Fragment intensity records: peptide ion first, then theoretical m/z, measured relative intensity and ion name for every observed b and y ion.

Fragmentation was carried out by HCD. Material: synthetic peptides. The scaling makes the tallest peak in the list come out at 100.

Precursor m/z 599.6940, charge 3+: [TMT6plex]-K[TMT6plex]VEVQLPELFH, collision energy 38
<pre>
[156.077,100] [y1]
[294.218,2] [b1++]
[303.145,16] [y2]
[343.752,2] [b2++]
[408.273,16] [b3++]
[416.229,2] [y3]
[457.807,14] [b4++]
[521.837,72] [b5++]
[578.379,48] [b6++]
[587.428,2] [b1]
[626.905,3] [b7++]
[642.325,2] [y5]
[686.497,1] [b2]
[691.426,20] [b8++]
[747.968,2] [b9++]
[815.539,3] [b3]
[914.608,3] [b4]
[1042.666,7] [b5]
[1155.750,4] [b6]
</pre>

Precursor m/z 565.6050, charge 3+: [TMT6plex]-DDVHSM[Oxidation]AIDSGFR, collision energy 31
<pre>
[175.119,11] [y1]
[348.679,39] [b4++]
[383.198,12] [y7++]
[392.195,29] [b5++]
[456.716,18] [y8++]
[460.224,100] [b2]
[465.713,33] [b6++]
[466.241,51] [y4]
[501.232,29] [b7++]
[557.774,10] [b8++]
[559.292,46] [b3]
[568.761,11] [y10++]
[581.268,29] [y5]
[615.287,26] [b9++]
[618.296,40] [y11++]
[696.351,17] [b4]
[765.389,34] [y7]
[999.456,14] [y9]
</pre>

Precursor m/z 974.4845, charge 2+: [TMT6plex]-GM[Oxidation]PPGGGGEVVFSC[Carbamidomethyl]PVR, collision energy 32
<pre>
[175.119,14] [y1]
[287.192,22] [b1]
[371.240,12] [y3]
[434.227,74] [b2]
[531.271,10] [y4]
[618.303,8] [y5]
[742.376,2] [b6]
[757.875,100] [y15++]
[765.371,10] [y6]
[799.397,5] [b7]
[864.440,7] [y7]
[963.508,12] [y8]
[985.461,4] [b9]
[1084.529,5] [b10]
[1092.551,2] [y9]
[1149.572,3] [y10]
[1183.598,5] [b11]
[1206.594,4] [y11]
[1263.615,6] [y12]
[1320.636,5] [y13]
[1417.689,15] [y14]
[1514.742,31] [y15]
</pre>

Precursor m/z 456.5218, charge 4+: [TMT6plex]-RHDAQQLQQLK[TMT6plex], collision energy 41
<pre>
[213.457,4] [b3+++]
[237.136,3] [b4+++]
[262.169,2] [b2++]
[279.822,8] [b5+++]
[319.682,65] [b3++]
[355.201,24] [b4++]
[376.276,82] [y1]
[386.271,8] [b1]
[419.230,73] [b5++]
[483.259,100] [b6++]
[489.360,42] [y2]
[523.330,1] [b2]
[539.801,13] [b7++]
[603.831,6] [b8++]
[617.418,18] [y3]
[638.357,8] [b3]
[709.394,6] [b4]
[745.477,2] [y4]
[837.453,15] [b5]
[965.511,6] [b6]
[1078.595,1] [b7]
</pre>

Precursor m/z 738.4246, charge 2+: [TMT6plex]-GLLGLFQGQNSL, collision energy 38
<pre>
[132.102,2] [y1]
[219.134,8] [y2]
[287.192,5] [b1]
[333.177,3] [y3]
[400.276,20] [b2]
[513.360,23] [b3]
[570.381,56] [b4]
[683.465,100] [b5]
[830.534,42] [b6]
[958.592,23] [b7]
[1015.614,10] [b8]
[1143.672,6] [b9]
[1257.715,1] [b10]
</pre>

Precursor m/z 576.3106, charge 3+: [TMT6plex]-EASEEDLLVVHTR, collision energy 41
<pre>
[175.119,17] [y1]
[207.116,8] [y3++]
[256.651,4] [y4++]
[276.167,12] [y2]
[306.185,2] [y5++]
[359.213,17] [b1]
[413.226,22] [y3]
[430.250,17] [b2]
[512.294,38] [y4]
[517.282,22] [b3]
[611.362,44] [y5]
[646.325,33] [b4]
[724.446,23] [y6]
[775.367,14] [b5]
[837.531,6] [y7]
[890.394,100] [b6]
[952.557,2] [y8]
[1003.478,14] [b7]
[1116.562,3] [b8]
</pre>

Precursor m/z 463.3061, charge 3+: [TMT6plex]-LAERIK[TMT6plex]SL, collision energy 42
<pre>
[132.102,19] [y1]
[219.134,21] [y2]
[343.254,70] [b1]
[350.221,37] [b4++]
[406.763,5] [b5++]
[414.291,100] [b2]
[423.292,21] [y5++]
[487.813,3] [y6++]
[523.332,45] [y7++]
[543.334,65] [b3]
[576.392,68] [y3]
[689.476,23] [y4]
[812.519,13] [b5]
[1045.657,3] [y7]
</pre>

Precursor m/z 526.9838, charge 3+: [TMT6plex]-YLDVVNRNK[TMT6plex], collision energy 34
<pre>
[323.714,2] [y3++]
[376.276,8] [y1]
[380.735,2] [y4++]
[393.234,5] [b1]
[430.269,1] [y5++]
[479.803,100] [y6++]
[490.319,12] [y2]
[506.318,4] [b2]
[537.317,5] [y7++]
[545.316,7] [b7++]
[593.859,7] [y8++]
[602.338,3] [b8++]
[621.345,42] [b3]
[720.413,12] [b4]
[819.481,3] [b5]
</pre>

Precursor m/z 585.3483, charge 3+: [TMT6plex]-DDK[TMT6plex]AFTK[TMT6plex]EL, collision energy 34
<pre>
[345.197,58] [b1]
[409.245,31] [b3++]
[444.763,36] [b4++]
[460.224,97] [b2]
[518.297,42] [b5++]
[568.821,17] [b6++]
[618.402,19] [y3]
[647.910,100] [y7++]
[705.424,42] [y8++]
[719.450,25] [y4]
[866.518,14] [y5]
[888.519,3] [b4]
[937.556,11] [y6]
</pre>

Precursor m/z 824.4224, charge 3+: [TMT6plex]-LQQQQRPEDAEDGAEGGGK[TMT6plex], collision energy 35
<pre>
[245.663,2] [y3++]
[343.254,35] [b1]
[376.276,16] [y1]
[433.297,16] [y2]
[471.313,28] [b2]
[490.319,19] [y3]
[506.298,25] [b6++]
[547.340,70] [y4]
[554.825,1] [b7++]
[599.371,23] [b3]
[619.346,15] [b8++]
[676.383,28] [y5]
[676.860,99] [b9++]
[712.378,4] [b10++]
[727.430,19] [b4]
[730.839,2] [y13++]
[747.420,10] [y6]
[776.899,15] [b11++]
[804.441,100] [y7]
[808.889,4] [y14++]
[834.413,88] [b12++]
[855.489,18] [b5]
[862.924,11] [b13++]
[872.919,3] [y15++]
[898.442,8] [b14++]
[919.468,20] [y8]
[936.948,4] [y16++]
[962.964,14] [b15++]
[991.474,4] [b16++]
[1000.977,5] [y17++]
[1019.985,3] [b17++]
[1048.511,12] [y9]
[1065.006,14] [y18++]
[1119.548,43] [y10]
[1234.575,7] [y11]
[1237.685,2] [b8]
[1352.712,13] [b9]
[1363.617,1] [y12]
[1423.749,1] [b10]
[1460.670,14] [y13]
[1552.792,2] [b11]
[1667.819,8] [b12]
[1724.840,1] [b13]
[1924.920,1] [b15]
</pre>

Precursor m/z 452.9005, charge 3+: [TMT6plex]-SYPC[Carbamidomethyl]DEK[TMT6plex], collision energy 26
<pre>
[376.276,7] [y1]
[390.692,5] [y4++]
[439.218,100] [y5++]
[480.266,79] [b2]
[505.318,8] [y2]
[620.345,17] [y3]
[737.349,41] [b4]
[780.376,13] [y4]
[877.429,3] [y5]
</pre>

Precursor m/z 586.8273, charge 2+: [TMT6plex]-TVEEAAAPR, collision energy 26
<pre>
[175.119,32] [y1]
[272.172,18] [y2]
[331.218,35] [b1]
[430.286,18] [b2]
[485.283,71] [y5]
[559.329,31] [b3]
[614.326,33] [y6]
[688.371,69] [b4]
[743.368,34] [y7]
[759.409,12] [b5]
[830.446,36] [b6]
[842.437,31] [y8]
[901.483,100] [b7]
</pre>

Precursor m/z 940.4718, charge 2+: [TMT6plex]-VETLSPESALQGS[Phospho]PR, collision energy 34
<pre>
[175.119,18] [y1]
[272.172,100] [y2]
[329.239,29] [b1]
[458.281,25] [b2]
[559.329,22] [b3]
[672.413,26] [b4]
[759.445,35] [b5]
[985.540,6] [b7]
[1072.572,3] [b8]
[1121.499,4] [y10]
[1143.609,5] [b9]
[1256.694,6] [b10]
[1384.752,3] [b11]
</pre>

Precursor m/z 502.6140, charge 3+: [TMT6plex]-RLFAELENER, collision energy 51
<pre>
[175.119,100] [y1]
[193.639,50] [b1++]
[250.181,6] [b2++]
[304.162,10] [y2]
[323.716,11] [b3++]
[359.234,11] [b4++]
[386.271,15] [b1]
[418.204,25] [y3]
[423.755,51] [b5++]
[480.297,7] [b6++]
[499.355,5] [b2]
[544.819,2] [b7++]
[547.247,18] [y4]
[646.424,9] [b3]
[660.331,16] [y5]
[717.461,9] [b4]
[789.374,4] [y6]
[846.503,21] [b5]
[860.411,5] [y7]
[1007.479,4] [y8]
[1120.563,2] [y9]
</pre>